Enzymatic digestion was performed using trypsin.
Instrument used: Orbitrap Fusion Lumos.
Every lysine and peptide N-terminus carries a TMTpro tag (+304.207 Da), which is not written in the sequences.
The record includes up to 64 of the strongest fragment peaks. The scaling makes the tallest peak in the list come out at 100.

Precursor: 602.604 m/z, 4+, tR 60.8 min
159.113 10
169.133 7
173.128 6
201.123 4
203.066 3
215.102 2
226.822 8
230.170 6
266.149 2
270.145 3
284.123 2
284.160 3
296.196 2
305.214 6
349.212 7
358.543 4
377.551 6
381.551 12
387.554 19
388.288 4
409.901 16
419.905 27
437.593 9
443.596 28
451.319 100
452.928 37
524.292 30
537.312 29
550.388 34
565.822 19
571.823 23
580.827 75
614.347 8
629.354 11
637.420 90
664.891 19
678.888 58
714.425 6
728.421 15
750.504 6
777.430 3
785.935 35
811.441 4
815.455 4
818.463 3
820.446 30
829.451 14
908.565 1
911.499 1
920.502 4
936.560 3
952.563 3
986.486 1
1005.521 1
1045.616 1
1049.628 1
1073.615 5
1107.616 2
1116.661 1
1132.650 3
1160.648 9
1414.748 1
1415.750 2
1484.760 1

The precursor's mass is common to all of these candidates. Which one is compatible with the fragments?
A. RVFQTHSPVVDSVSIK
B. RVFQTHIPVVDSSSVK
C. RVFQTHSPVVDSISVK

Which one? C, RVFQTHSPVVDSISVK. Matched fragment ions of the b and y series: 18 for A, 7 for B and 20 for C.

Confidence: 99%
Fragment ions:
- int. SI-CO, 173.13
- int. SI, 201.12
- int. DS, 203.07
- int. VD, 215.10
- int. SPV-H2O, 266.15
- int. SPV, 284.16
- int. PVV, 296.20
- intact tag, 305.21
- b6 3+, 358.54
- b7 3+, 387.55
- b8 3+, 419.91
- y1, 451.32
- b9 3+, 452.93
- b11 3+, 524.29
- b6 2+, 537.31
- y2, 550.39
- b7-H2O 2+, 571.82
- b7 2+, 580.83
- b8 2+, 629.35
- y3, 637.42
- b9 2+, 678.89
- b10 2+, 728.42
- y4, 750.50
- b11 2+, 785.94
- b12-H2O 2+, 820.45
- b12 2+, 829.45
- a5, 908.57
- b14-H2O 2+, 920.50
- b5, 936.56
- y6, 952.56
- a6, 1045.62
- b6, 1073.62
- a7, 1132.65
- b7, 1160.65